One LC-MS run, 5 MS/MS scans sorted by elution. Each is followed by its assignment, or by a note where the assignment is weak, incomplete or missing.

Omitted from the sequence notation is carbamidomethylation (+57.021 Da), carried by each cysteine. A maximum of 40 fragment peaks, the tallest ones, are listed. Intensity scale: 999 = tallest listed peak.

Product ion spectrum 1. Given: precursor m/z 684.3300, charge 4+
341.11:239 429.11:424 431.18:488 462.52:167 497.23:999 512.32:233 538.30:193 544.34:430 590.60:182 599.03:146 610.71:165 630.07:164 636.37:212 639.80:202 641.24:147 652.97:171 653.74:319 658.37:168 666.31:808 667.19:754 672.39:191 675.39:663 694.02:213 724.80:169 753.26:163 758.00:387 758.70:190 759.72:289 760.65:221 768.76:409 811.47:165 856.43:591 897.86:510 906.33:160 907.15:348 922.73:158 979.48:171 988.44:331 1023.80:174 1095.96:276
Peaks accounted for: {"429.11": "b7^2", "431.18": "y3", "512.32": "y8^2", "538.30": "b14^3", "544.34": "y4", "672.39": "y5", "758.00": "b13^2", "768.76": "b20^3", "811.47": "y20^3 or b21^3", "906.33": "b16^2", "922.73": "y7", "988.44": "b17^2", "1095.96": "b19^2"}
Possible sequences: {"DDARVYHDPSTQEPVTYSQLQQR picked at isotope +1": "95%"}
Modified residues: none
Molecular formula: C116H177N35O42
Theoretical neutral mass: 2732.2790 Da
Species: Mus musculus

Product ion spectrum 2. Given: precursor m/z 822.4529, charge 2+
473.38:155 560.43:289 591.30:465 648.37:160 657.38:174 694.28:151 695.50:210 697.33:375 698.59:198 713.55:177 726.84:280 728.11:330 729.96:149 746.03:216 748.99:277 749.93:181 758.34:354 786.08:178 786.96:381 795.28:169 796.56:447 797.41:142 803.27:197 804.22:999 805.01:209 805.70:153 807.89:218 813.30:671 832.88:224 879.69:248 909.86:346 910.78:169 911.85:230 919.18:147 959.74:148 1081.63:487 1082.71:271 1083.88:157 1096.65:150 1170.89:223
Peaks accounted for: {"473.38": "y4", "560.43": "y5", "591.30": "y11^2 or a6", "648.37": "y12^2", "697.33": "y6", "729.96": "y13^2", "796.56": "y7", "797.41": "y7 iso1", "813.30": "precursor-18^2", "909.86": "y8", "910.78": "y8 iso1", "1081.63": "y10", "1082.71": "y10 iso1"}
Possible sequences: {"ALYDVGDIVHSVRAK picked at isotope +1": "99%"}
Modified residues: none
Molecular formula: C73H119N21O22
Theoretical neutral mass: 1641.8839 Da
Species: Mus musculus

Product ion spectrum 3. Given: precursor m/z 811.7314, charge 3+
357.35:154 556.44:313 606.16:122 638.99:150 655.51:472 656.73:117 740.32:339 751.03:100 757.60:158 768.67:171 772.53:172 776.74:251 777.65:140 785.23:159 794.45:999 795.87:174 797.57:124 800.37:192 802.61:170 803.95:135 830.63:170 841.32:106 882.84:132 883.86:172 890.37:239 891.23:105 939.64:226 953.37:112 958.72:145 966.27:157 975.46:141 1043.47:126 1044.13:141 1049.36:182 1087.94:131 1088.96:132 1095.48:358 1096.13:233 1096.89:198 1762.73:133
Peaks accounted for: {"357.35": "y3", "556.44": "y5", "606.16": "y11-18^2", "655.51": "y6", "768.67": "y7", "776.74": "b14^2", "882.84": "y8", "890.37": "b16^2", "939.64": "b17^2", "966.27": "b18-18^2", "975.46": "b9", "1088.96": "y20^2", "1095.48": "b20^2"}
Possible sequences: {"QQSGEAFVQDDSCVNIVAQLPK": "90%"}
Modified residues: only the fixed ones
Molecular formula: C103H165N29O37S
Theoretical neutral mass: 2432.1642 Da
Species: Mus musculus

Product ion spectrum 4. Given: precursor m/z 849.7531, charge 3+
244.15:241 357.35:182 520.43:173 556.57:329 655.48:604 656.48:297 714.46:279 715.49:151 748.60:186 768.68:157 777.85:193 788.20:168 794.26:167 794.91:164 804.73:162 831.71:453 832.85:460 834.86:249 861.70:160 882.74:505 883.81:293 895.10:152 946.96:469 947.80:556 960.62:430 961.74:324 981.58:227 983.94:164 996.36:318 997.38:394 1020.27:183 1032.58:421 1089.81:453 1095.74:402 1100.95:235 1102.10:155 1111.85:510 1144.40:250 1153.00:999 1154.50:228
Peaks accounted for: {"244.15": "y2", "357.35": "y3", "556.57": "y5", "655.48": "y6", "656.48": "y6 iso1", "714.46": "b7", "715.49": "b7 iso1", "768.68": "y7", "794.26": "y14^2", "861.70": "b8", "882.74": "y8", "883.81": "y8 iso1", "946.96": "b17^2", "960.62": "b9", "961.74": "b9 iso1", "981.58": "y9", "996.36": "b18^2", "1089.81": "y20^2", "1153.00": "b21^2"}
Possible sequences: {"LQQSGEAFVQ[+0.9840]DDSCVNIVAQLPK": "65%", "LQQSGEAFVQDDSCVN[+0.9840]IVAQLPK": "20%", "something else": "15%"}
The doubt is over which residue is modified.
Species: Mus musculus

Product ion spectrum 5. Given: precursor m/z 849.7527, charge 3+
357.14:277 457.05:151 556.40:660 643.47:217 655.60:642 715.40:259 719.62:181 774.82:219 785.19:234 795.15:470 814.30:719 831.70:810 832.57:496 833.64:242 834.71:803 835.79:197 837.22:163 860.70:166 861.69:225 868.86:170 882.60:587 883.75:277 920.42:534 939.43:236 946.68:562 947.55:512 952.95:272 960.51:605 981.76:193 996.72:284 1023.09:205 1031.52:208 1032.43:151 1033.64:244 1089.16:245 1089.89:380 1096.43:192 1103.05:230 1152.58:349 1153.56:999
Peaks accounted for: {"357.14": "y3", "556.40": "y5", "643.47": "b6", "655.60": "y6", "774.82": "b14-18^2", "861.69": "b8", "882.60": "y8", "883.75": "y8 iso1", "952.95": "y17^2", "960.51": "b9", "981.76": "y9", "996.72": "b18^2", "1023.09": "b19-18^2", "1089.89": "y20^2", "1096.43": "b20^2", "1152.58": "b21^2", "1153.56": "y21^2"}
Possible sequences: {"LQQSGEAFVQ[+0.9840]DDSCVNIVAQLPK": "85%", "something else": "15%"}
Modified residues: deamidation on Q10
Molecular formula: C109H175N29O39S
Theoretical neutral mass: 2546.2323 Da
Species: Mus musculus

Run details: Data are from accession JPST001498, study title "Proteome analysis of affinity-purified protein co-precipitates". Taxon: Mus musculus. The study searched for the phosphatase that dephosphorylates PKA-phosphorylated JMJD1A during beige adipogenesis. FLAG-tagged human JMJD1A or an empty vector was expressed in 3T3-L1 pre-adipocytes, and JMJD1A complexes were tandem affinity purified and analysed by LC-MS/MS to identify interacting proteins. The sample: strain: 3T3-L1; material: pre-adipocyte cells; treatment: bait: FLAG-tagged human JMJD1A; extract: tandem affinity purification (anti-FLAG then anti-JMJD1A). Digestion of the proteins employed trypsin. Instrument: LTQ Orbitrap Elite. MS2 resolution: low (0.5 m/z tolerance).